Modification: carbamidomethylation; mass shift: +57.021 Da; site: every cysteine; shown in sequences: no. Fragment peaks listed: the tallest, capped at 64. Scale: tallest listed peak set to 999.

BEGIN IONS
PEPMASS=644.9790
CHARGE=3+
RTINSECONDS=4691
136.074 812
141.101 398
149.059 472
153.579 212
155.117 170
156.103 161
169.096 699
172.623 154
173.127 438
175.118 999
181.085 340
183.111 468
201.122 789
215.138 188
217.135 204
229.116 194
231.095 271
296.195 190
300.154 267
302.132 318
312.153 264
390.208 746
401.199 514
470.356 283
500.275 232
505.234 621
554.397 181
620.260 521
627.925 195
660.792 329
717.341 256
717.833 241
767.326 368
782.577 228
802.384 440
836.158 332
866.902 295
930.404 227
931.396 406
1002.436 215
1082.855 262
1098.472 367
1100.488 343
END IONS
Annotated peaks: none made
Top hit: unidentified

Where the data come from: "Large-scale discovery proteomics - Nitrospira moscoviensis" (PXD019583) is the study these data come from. Sample origin: Nitrospira moscoviensis. The sample: run type: fraction series; strain: M-1; genome: NZ_CP011801.1; material: cells; medium: NOB mineral salts medium with nitrite; setting: membrane bioreactor, steady state; extract: soluble protein fraction, high pH reversed-phase fractionated; fraction: high pH fraction 4. Digestion protease: trypsin. Spectrometer: Q Exactive.